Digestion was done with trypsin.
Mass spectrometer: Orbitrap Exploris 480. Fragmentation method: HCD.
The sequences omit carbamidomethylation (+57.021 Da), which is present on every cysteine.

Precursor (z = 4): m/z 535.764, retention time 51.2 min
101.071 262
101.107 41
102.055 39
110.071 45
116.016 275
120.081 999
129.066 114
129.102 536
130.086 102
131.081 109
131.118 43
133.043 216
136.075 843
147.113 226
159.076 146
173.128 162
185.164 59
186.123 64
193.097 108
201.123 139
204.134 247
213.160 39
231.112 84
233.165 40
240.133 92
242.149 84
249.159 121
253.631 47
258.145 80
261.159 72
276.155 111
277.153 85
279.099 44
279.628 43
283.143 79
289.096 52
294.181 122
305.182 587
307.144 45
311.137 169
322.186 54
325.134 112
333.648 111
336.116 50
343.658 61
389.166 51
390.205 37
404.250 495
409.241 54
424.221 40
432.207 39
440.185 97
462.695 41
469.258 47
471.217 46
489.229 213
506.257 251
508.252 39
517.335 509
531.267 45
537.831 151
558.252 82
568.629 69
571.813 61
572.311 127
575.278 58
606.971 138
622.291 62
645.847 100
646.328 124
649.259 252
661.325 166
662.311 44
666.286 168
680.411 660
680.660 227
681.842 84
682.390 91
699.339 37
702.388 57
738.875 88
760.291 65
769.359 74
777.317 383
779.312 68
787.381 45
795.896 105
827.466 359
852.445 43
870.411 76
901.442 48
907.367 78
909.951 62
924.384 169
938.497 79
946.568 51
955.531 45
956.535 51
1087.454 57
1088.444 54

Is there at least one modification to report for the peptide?
No, there is none to report.

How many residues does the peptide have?
Its length is 18 residues.

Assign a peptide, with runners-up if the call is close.
TGYDLNGKSEEEIRQICK, 0.99

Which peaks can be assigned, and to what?
y1+ at 147.113 | y2+ at 307.144 | y6++ at 409.241 | y10++ at 646.328 | y12++ at 738.875 | y13++ at 795.896 | y14++ at 852.445 | y14+++ at 568.629 | y15++ at 909.951 | y15+++ at 606.971 | y16+++ at 661.325 | b2+ at 159.076 | y1-H2O+ at 129.102 | y1-NH3+ at 130.086 | y13-NH3++ at 787.381 | y15-NH3++ at 901.442 | a2+ at 131.081 | prec-H2O++++ at 531.267 | immonium Q at 101.071 | immonium K at 101.107 | immonium E at 102.055 | immonium C(cam) at 133.043 | immonium Y at 136.075
Likely also present: KESSGCQFYIVTGK (3+, m/z 535.26): y2+ at 204.134 | b2+ at 258.145 | y3+ at 305.182 | y4+ at 404.250 | b4+ at 432.207 | b5+ at 489.229 | y5+ at 517.335 | b6+ at 649.259 | b7+ at 777.317 | y7+ at 827.466 | b8+ at 924.384 | b9+ at 1087.454